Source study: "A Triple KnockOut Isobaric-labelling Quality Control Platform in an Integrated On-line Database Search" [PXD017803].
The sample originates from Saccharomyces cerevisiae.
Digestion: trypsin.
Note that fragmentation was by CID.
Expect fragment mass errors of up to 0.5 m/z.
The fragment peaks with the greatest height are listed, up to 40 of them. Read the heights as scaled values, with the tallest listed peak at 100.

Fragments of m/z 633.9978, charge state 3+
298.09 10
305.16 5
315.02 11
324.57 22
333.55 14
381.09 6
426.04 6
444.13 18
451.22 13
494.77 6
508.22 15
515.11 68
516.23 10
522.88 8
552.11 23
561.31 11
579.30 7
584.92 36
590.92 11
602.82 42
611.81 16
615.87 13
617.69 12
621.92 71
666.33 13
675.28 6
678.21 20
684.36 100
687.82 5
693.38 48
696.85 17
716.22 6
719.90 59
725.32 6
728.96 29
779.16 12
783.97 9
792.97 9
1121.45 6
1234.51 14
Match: (+42.01)-SWQAYTDNLIGTGK(+304.21) (99%)
Mods: acetylation on the N-terminus and an iTRAQ 8-plex tag on K14; Mass error: +1.8 ppm; Intensity explained: 76%; Bonds covered: 10 of 13; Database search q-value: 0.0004; Taxon: Saccharomyces cerevisiae; Stretches of unproven order: S1-W2, D7-L9
Marked peaks: 451.22: y1+, 508.22: y2+, 305.16: y3++, 666.33: y4+, 333.55: y4++, 611.81: y9++, 693.38: y10++, 728.96: y11++, 792.97: y12++, 444.13: b3+, 515.11: b4+, 678.21: b5+, 779.16: b6+, 1121.45: b9+, 1234.51: b10+, 617.69: b10++, 696.85: b12++, 725.32: b13++, 494.77: y7-H2O++, 602.82: y9-H2O++, 684.36: y10-H2O++, 719.90: y11-H2O++, 783.97: y12-H2O++, 298.09: b2-H2O+, 426.04: b3-H2O+, 687.82: b12-H2O++, 716.22: b13-H2O++, 552.11: b9-H2O++ or y8-H2O++, 561.31: b9++ or y8++, 516.23: b4+ 13C